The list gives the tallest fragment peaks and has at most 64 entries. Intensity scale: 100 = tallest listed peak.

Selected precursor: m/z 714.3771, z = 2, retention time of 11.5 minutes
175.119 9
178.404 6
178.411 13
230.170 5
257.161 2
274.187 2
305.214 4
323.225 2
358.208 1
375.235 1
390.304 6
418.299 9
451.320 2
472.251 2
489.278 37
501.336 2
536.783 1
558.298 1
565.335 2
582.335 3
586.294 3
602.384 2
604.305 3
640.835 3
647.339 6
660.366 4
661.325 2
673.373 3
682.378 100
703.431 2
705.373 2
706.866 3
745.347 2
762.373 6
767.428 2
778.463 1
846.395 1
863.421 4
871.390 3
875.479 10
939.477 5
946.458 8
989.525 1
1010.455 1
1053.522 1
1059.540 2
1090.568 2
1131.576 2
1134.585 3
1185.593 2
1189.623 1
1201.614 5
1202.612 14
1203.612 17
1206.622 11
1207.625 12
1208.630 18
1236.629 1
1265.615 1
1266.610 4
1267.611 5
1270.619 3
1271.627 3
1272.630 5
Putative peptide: (tmtpro)-LM(ox)TTGN(deam)NTVR (prob. 0.99)
Calculated mass: 1426.7411 Da
Error: -1.0 ppm
Share of listed intensity explained: 58%
Bonds covered: 9 of 9
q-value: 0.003
Source protein: Ubiquitin-conjugating enzyme E2 Z (UBE2Z, Q9H832)
Position in protein: 167-176
Residues whose order the peaks leave open: none
Ion assignments:
- 175.119: y1+
- 257.161: y2-NH3+
- 274.187: y2+
- 305.214: intact tag
- 358.208: y3-NH3+
- 375.235: y3+
- 390.304: a1+
- 418.299: b1+
- 472.251: y4-NH3+
- 489.278: y4+
- 501.336: b2-CH4SO+
- 565.335: b2+
- 586.294: y5-H2O+
- 602.384: b3-CH4SO+
- 604.305: y5+
- 661.325: y6+
- 682.378: prec-CH4SO++
- 703.431: b4-CH4SO+
- 705.373: prec-H2O++
- 745.347: y7-NH3+
- 762.373: y7+
- 767.428: b4+
- 846.395: y8-NH3+
- 863.421: y8+
- 875.479: b6-CH4SO+
- 939.477: b6+
- 946.458: y9-CH4SO+
- 989.525: b7-CH4SO+
- 1010.455: y9+
- 1053.522: b7+
- 1090.568: b8-CH4SO+

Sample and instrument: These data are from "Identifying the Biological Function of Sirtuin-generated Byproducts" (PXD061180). The origin of the sample is Homo sapiens. Experimental condition: strain: HCT116; material: cell lysate; extract: soluble fraction after 48-58 °C heat gradient; multiplexed treatments: water control, O-acetyl-ADP-ribose, ADP-ribose, nicotinamide, NAD, AMP (1 mM each). Digestion of the proteins employed trypsin. Fragment spectra were generated by HCD and measured on Orbitrap Fusion Lumos.